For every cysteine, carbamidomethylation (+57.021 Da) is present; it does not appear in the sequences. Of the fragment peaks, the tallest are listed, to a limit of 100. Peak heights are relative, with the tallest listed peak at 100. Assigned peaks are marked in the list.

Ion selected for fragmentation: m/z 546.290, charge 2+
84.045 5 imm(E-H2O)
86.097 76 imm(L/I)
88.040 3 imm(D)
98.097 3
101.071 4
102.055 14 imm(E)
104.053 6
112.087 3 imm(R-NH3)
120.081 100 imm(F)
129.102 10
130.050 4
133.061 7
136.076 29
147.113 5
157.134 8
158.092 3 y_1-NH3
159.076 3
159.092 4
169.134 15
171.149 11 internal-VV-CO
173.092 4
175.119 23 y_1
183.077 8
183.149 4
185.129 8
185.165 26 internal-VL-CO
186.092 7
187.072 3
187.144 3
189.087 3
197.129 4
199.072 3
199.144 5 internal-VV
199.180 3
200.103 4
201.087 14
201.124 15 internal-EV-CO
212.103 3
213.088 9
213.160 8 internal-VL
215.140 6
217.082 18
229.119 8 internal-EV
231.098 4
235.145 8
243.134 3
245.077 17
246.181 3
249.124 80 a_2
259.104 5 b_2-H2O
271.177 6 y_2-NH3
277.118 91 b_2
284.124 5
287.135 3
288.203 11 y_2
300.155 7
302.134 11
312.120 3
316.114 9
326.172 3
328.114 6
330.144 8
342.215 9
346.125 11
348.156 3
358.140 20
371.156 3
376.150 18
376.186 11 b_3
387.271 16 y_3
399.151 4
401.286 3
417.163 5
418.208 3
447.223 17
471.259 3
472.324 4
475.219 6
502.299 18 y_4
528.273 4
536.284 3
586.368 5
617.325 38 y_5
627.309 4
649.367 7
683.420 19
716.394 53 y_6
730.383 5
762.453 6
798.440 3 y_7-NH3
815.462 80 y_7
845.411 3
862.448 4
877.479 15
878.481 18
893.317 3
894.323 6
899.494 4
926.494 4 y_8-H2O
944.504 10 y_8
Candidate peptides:
- FEVVDDVLR (99%)
Modifications: none
Theoretical neutral mass: 1090.5659 Da
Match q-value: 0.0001
Protein's organism: Synechocystis sp.
Order taken from the database: none

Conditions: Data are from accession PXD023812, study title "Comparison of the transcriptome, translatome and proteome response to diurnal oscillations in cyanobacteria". Species sampled: Synechocystis sp. PCC 6803 substr. GT-I. Bead-beating lysis in 8 M urea/TEAB, DTT/CAA reduction-alkylation, Lys-C then trypsin digestion, C18 Sep-Pak cleanup; nanoLC on 50 cm C18 column, 90 min gradient, Q Exactive HF data-dependent Top 8 acquisition. Conditions of this sample: strain: PCC 6803 substrain GT-I; material: cells; medium: BG-11; setting: turbidostat photobioreactor, artificial day-night light regime, 7% CO2. Digest: trypsin. Run on Q Exactive HF, fragmented with HCD.